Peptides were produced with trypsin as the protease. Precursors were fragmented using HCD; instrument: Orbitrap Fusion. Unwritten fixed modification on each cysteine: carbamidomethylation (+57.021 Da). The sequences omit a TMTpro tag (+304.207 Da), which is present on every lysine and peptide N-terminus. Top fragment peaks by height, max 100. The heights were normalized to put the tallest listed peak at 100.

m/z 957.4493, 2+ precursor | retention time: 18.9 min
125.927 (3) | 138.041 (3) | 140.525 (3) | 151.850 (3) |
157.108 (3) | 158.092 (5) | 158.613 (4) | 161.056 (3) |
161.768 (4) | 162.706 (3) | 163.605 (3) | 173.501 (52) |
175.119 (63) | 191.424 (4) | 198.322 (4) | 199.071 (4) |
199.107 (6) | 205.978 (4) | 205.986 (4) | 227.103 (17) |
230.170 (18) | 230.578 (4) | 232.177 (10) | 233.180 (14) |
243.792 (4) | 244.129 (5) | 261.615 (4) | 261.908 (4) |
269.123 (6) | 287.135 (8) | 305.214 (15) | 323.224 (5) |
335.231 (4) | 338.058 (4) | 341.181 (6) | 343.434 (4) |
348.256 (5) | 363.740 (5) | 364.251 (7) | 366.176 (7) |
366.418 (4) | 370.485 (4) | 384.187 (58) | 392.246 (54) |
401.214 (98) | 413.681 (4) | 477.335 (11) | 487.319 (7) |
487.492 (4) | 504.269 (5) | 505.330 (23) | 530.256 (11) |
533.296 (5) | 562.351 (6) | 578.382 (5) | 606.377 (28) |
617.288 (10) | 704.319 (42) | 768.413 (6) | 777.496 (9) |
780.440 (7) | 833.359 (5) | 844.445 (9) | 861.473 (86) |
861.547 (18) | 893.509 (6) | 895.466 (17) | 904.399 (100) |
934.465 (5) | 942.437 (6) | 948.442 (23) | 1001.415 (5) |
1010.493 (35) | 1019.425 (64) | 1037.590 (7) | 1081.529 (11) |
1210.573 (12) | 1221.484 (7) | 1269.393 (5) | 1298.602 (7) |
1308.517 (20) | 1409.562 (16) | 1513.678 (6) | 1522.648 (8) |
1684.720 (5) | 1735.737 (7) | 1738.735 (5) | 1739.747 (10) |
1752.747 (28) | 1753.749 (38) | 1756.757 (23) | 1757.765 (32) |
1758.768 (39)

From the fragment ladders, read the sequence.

At charge 2+, a precursor m/z of 957.4493 gives a neutral mass of 1912.884 Da.

Beginning at water plus a proton (19.018), read the y ions from the C-terminus:
y1 175.119: +156.101 = R
y3 401.214: +226.095 = possibly E + P (order not shown)
y4 530.256: +129.042 = E
y5 617.288: +87.032 = S
y6 704.319: +87.031 = S
y7 833.359: +129.040 = E
y8 904.399: +71.040 = A
y9 1019.425: +115.026 = D
y11 1221.484: +202.059 = possibly A + M, or D + S (order not shown)
y12 1308.517: +87.033 = S
y13 1409.562: +101.045 = T
y14 1522.648: +113.086 = L/I
Remainder from the last y ion to MH+: 391.24 = S with the terminal +304.21

Starting from a proton (1.007), the b series reads from the N-terminus:
b1 392.246: +391.239 = S with the terminal +304.21
b2 505.330: +113.084 = L/I
b3 606.377: +101.047 = T
b5 780.440: +174.063 = maybe S + S
b6 895.466: +115.026 = D
b7 1010.493: +115.027 = D
b8 1081.529: +71.036 = A
b9 1210.573: +129.044 = E
b(n) 1513.678: +303.105 = a stretch that the mass alone does not identify
Between the last b ion and the whole peptide (MH+ - H2O): 382.20 = a stretch that the mass alone does not identify

Given the precursor mass, the b ion at 780.440 and the y ion at 1221.484 break bonds that are 87.03 apart: S

What the steps support is SLTSSDDAESSE{226.095}R; they leave the rest open. Read L as L or I.

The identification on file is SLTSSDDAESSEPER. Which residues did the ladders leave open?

- PE: calculated 226.095, observed 226.095
Total: 1912.882 Da calculated, 1912.884 Da from the precursor.

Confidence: confident
Marked peaks: 157.11 is y1-H2O, 158.09 is y1-NH3, 175.12 is y1, 199.11 is int(EP-CO), 227.10 is int(EP), 287.14 is y2-NH3, 305.21 is whole tag, 364.25 is a1, 384.19 is y3-NH3, 392.25 is b1, 401.21 is y3, 477.34 is a2, 487.32 is b2-H2O, 505.33 is b2, 530.26 is y4, 578.38 is a3, 606.38 is b3, 617.29 is y5, 704.32 is y6, 780.44 is b5, 833.36 is y7, 895.47 is b6, 904.40 is y8, 948.44 is precursor-H2O^2+, 1001.42 is y9-H2O, 1010.49 is b7, 1019.43 is y9, 1081.53 is b8, 1210.57 is b9, 1221.48 is y11, 1308.52 is y12, 1409.56 is y13, 1513.68 is b12, 1522.65 is y14